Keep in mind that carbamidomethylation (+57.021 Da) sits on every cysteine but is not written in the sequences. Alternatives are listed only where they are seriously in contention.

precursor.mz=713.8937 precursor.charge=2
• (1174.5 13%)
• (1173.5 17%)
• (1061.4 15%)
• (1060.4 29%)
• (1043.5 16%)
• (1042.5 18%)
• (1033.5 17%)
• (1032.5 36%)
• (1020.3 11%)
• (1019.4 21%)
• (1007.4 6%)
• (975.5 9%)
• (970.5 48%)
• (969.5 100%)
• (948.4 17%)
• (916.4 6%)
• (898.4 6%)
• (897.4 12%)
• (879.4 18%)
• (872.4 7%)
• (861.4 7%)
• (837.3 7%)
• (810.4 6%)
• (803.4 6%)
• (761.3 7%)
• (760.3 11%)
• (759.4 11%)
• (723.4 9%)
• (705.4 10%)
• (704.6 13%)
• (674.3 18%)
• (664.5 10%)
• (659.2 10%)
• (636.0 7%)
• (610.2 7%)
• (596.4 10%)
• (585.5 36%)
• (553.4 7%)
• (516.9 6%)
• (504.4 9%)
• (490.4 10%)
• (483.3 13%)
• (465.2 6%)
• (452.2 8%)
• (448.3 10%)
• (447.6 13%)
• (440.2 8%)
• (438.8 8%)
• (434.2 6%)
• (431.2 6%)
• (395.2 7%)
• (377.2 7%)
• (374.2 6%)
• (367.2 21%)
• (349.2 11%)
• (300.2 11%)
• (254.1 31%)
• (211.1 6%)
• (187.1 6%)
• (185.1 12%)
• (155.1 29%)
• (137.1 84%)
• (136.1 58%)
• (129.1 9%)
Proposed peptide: VGTHGGTLSSYIVK[Label:13C(6)15N(2)] - confident
Calculated monoisotopic mass: 1425.7707 Da; Backbone bonds with an ion: 12 of 13; Species: Homo sapiens
Annotation:
| m/z | ion |
|---|---|
| 129.1 | a(2) |
| 136.1 | immonium Y |
| 137.1 | y(1)-H2O |
| 155.1 | y(1) |
| 254.1 | y(2) |
| 349.2 | y(3)-H2O |
| 367.2 | y(3) |
| 377.2 | b(4)-H2O |
| 395.2 | b(4) |
| 434.2 | b(5)-H2O |
| 452.2 | b(5) |
| 516.9 | y(10)++ |
| 585.5 | y(11)++ |
| 610.2 | b(7) |
| 636.0 | y(12)++ |
| 664.5 | y(13)++ |
| 723.4 | b(8) |
| 810.4 | b(9) |
| 879.4 | b(10)-H2O |
| 897.4 | b(10) |
| 898.4 | b(10) isotope |
| 975.5 | y(9) |
| 1032.5 | y(10) |
| 1033.5 | y(10) isotope |
| 1042.5 | b(11)-H2O |
| 1060.4 | b(11) |
| 1061.4 | b(11) isotope |
| 1173.5 | b(12) |
| 1174.5 | b(12) isotope |

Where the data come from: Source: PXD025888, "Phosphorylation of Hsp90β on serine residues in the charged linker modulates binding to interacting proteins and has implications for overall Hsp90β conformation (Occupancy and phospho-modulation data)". The sample was obtained from Homo sapiens. The data come from Orbitrap Fusion. MS2 resolution: low (0.5 m/z tolerance).